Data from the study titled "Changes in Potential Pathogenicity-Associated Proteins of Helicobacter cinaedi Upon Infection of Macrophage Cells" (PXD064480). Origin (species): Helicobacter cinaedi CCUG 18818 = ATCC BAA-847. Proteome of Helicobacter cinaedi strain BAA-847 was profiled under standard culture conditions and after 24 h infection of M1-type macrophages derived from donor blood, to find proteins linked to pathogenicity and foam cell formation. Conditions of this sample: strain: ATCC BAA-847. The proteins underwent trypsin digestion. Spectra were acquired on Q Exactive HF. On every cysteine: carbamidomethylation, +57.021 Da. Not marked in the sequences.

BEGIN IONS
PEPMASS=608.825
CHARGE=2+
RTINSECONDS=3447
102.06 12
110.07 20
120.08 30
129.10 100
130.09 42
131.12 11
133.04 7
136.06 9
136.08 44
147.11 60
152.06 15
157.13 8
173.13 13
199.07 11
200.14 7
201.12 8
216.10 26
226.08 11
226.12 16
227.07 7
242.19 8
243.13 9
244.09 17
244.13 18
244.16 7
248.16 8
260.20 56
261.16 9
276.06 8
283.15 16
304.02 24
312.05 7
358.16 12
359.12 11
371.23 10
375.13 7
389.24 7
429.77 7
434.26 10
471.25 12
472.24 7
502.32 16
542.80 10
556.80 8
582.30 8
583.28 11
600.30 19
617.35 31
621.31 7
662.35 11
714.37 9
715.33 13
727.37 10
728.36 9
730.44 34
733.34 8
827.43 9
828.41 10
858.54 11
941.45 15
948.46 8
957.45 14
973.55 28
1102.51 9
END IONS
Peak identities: 147.11 (y1 +K), 260.20 (y2 +I), 389.24 (y3 +E), 502.32 (y4 +L), 617.35 (y5 +D), 730.44 (y6 +I), 858.54 (y7 +K), 429.77 (y7(2+)), 973.55 (y8 +D), 244.09 (b2 +NE), 359.12 (b3 +D), 600.30 (b5 +KI), 715.33 (b6 +D), 358.16 (b6(2+)), 828.41 (b7 +L), 957.45 (b8 +E), 129.10 (y1-H2O), 130.09 (y1-NH3), 242.19 (y2-H2O), 371.23 (y3-H2O), 542.80 (y9-H2O(2+)), 226.08 (b2-H2O), 227.07 (b2-NH3), 582.30 (b5-H2O), 583.28 (b5-NH3), 216.10 (a2), 243.13 (internal LE), 244.13 (internal DK), 471.25 (internal IDLE), 472.24 (internal DKID), 102.06 (immonium E)
Potential peptides:
* NEDKIDLEIK (99%)
PTMs: none
Chemical formula: C52H89N13O20
From protein: Trigger factor (tig, A0AAI8ML35)
Species: Helicobacter cinaedi
Neutral mass: 1215.635 Da
Order taken from the database: N1-E2